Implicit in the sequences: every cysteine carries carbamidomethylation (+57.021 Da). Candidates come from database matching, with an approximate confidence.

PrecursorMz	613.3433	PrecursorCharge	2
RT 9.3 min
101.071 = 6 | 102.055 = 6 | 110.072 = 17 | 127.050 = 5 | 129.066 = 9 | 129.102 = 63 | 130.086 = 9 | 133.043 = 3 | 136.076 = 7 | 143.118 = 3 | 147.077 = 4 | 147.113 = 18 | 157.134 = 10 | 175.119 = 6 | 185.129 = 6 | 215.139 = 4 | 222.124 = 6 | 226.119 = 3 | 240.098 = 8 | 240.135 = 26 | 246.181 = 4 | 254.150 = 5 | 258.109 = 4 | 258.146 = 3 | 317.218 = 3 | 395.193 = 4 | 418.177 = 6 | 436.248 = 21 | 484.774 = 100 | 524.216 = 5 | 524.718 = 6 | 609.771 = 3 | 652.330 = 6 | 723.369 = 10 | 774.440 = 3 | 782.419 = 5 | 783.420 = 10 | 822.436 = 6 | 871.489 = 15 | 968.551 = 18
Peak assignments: 102.055 a1; 129.102 y1-H2O; 130.086 y1-NH3; 147.113 y1; 240.135 b2-H2O; 246.181 y2; 258.146 b2; 317.218 y3; 395.193 internal PPAE; 436.248 y9 2+; 484.774 y10 2+; 652.330 b6; 774.440 y8; 871.489 y9
Peptide call: EKPPAESAVAVK, 99%
PTMs: none; Elemental formula: C54H92N14O18; Calculated monoisotopic mass: 1224.6714 Da; Explained intensity: 62%; Cleavages seen: 7 of 11; Species: Saccharomyces cerevisiae; Measured neutral mass: 1224.672 Da; Cleavage: one end was not made by the enzyme; Order taken from the database: E1-K2, A5-E6, S7-V9

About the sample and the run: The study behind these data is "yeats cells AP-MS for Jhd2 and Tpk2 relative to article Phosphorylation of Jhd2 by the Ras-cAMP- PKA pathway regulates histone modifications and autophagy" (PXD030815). Sample origin: Saccharomyces cerevisiae. Experimental condition: material: affinity-purified protein complexes from cell lysate; medium: YPD rich medium; time: grown to OD600 1.0; extract: anti-FLAG or IgG bead affinity purification, on-bead trypsin digest. The proteins underwent trypsin digestion. Fragmentation was carried out by HCD, with Q Exactive HF as the instrument.